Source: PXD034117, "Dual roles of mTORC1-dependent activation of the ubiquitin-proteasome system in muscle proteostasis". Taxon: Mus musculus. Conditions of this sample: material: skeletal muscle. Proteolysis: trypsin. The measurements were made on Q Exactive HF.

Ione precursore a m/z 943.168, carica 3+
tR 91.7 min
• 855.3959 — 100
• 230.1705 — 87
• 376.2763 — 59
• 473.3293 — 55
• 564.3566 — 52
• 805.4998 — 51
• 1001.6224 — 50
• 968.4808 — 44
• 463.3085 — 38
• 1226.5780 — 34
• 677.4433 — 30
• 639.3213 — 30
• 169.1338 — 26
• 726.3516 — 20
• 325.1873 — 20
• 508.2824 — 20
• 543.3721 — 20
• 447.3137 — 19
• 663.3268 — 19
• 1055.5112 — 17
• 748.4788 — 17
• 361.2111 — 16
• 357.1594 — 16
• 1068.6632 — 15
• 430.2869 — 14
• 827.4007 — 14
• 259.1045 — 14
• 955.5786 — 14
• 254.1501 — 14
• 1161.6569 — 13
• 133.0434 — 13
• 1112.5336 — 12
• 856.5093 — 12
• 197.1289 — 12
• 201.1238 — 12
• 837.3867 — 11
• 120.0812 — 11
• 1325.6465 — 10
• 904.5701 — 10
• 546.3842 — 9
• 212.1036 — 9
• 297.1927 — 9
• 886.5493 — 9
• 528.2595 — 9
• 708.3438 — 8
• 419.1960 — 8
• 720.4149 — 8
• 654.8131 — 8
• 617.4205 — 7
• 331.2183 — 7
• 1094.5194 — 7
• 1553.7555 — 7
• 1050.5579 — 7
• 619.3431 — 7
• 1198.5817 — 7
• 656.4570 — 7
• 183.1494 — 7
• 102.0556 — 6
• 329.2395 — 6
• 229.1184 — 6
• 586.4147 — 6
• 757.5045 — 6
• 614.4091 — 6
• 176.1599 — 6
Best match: (tmt)-MFMSELSGNVIDIC(cam)PVGALTSK(tmt)
Probability correct: 99%
Other candidates: n/a
Formula: C118[13C]8H209N27[15N]2O37S3 | Share of listed intensity explained: 75% | Cleavages seen: 20 of 21 | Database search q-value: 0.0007 | Organism: Mus musculus | Measured neutral mass: 2826.482 Da | Order taken from the database: I11-D12
What each peak is:
• 855.3959 — 100 <b5>
• 230.1705 — 87 <tag ion>
• 376.2763 — 59 <y1>
• 473.3293 — 55 <unknown>
• 564.3566 — 52 <y3>
• 805.4998 — 51 <y6>
• 1001.6224 — 50 <y8>
• 968.4808 — 44 <b6>
• 463.3085 — 38 <y2>
• 1226.5780 — 34 <b9>
• 677.4433 — 30 <y4>
• 639.3213 — 30 <b3>
• 169.1338 — 26 <PV-28 internal>
• 726.3516 — 20 <b4>
• 325.1873 — 20 <PVGA internal>
• 508.2824 — 20 <b2>
• 543.3721 — 20 <unknown>
• 447.3137 — 19 <unknown>
• 663.3268 — 19 <unknown>
• 1055.5112 — 17 <b7>
• 748.4788 — 17 <y5>
• 361.2111 — 16 <b1>
• 357.1594 — 16 <C(cam)PV internal>
• 1068.6632 — 15 <unknown>
• 430.2869 — 14 <unknown>
• 827.4007 — 14 <a5>
• 259.1045 — 14 <SGN internal>
• 955.5786 — 14 <unknown>
• 254.1501 — 14 <PVG internal>
• 1161.6569 — 13 <y9>
• 133.0434 — 13 <imm(C(cam))>
• 1112.5336 — 12 <b8>
• 856.5093 — 12 <unknown>
• 197.1289 — 12 <PV internal>
• 201.1238 — 12 <LS internal>
• 837.3867 — 11 <b5-18>
• 120.0812 — 11 <imm(F)>
• 1325.6465 — 10 <b10>
• 904.5701 — 10 <y7>
• 546.3842 — 9 <unknown>
• 212.1036 — 9 <unknown>
• 297.1927 — 9 <unknown>
• 886.5493 — 9 <unknown>
• 528.2595 — 9 <unknown>
• 708.3438 — 8 <b4-18>
• 419.1960 — 8 <unknown>
• 720.4149 — 8 <unknown>
• 654.8131 — 8 <unknown>
• 617.4205 — 7 <unknown>
• 331.2183 — 7 <unknown>
• 1094.5194 — 7 <b8-18>
• 1553.7555 — 7 <b12>
• 1050.5579 — 7 <unknown>
• 619.3431 — 7 <unknown>
• 1198.5817 — 7 <a9>
• 656.4570 — 7 <unknown>
• 183.1494 — 7 <unknown>
• 102.0556 — 6 <imm(E)>
• 329.2395 — 6 <unknown>
• 229.1184 — 6 <ID internal>
• 586.4147 — 6 <unknown>
• 757.5045 — 6 <unknown>
• 614.4091 — 6 <unknown>
• 176.1599 — 6 <unknown>